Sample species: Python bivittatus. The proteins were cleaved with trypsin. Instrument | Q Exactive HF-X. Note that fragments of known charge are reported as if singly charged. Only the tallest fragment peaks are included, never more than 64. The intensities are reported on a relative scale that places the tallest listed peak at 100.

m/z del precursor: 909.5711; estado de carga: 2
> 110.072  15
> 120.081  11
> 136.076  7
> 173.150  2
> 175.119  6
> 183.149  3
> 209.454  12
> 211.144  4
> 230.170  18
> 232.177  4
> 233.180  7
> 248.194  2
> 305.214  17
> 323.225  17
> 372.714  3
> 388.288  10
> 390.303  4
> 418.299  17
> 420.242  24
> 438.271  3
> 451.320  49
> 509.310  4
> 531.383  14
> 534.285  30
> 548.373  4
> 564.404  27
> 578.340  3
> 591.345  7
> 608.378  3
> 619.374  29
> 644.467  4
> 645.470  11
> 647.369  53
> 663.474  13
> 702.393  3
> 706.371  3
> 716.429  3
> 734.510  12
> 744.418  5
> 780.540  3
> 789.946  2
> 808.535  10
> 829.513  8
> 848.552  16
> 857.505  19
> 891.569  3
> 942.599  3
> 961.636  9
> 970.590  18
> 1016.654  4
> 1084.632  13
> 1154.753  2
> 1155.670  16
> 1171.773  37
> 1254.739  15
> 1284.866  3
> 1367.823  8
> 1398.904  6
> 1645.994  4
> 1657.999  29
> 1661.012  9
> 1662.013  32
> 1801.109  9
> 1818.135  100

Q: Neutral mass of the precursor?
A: 1817.128 Da, found by subtracting 1.00728 from the m/z and multiplying the difference by 2.

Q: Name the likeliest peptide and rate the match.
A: (+304.21)-DNLPLLNAVLK(+304.21)
Estimated confidence: near certain

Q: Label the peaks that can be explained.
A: int. LP-CO = 183.149 | int. LP = 211.144 | tag ion = 305.214 | b1 = 420.242 | int. NLPL = 438.271 | y1 = 451.320 | int. PLLNA = 509.310 | b2 = 534.285 | y2 = 564.404 | int. PLLNAV = 608.378 | a3 = 619.374 | b3 = 647.369 | y3 = 663.474 | a4 = 716.429 | y4 = 734.510 | b4 = 744.418 | a5 = 829.513 | y5 = 848.552 | b5 = 857.505 | a6 = 942.599 | y6 = 961.636 | b6 = 970.590 | b7 = 1084.632 | y8-NH3 = 1154.753 | b8 = 1155.670 | y8 = 1171.773 | b9 = 1254.739 | y9 = 1284.866 | b10 = 1367.823 | y10 = 1398.904 | p = 1818.135

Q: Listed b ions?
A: b1, b2, b3, b4, b5, b6, b7, b8, b9 and b10.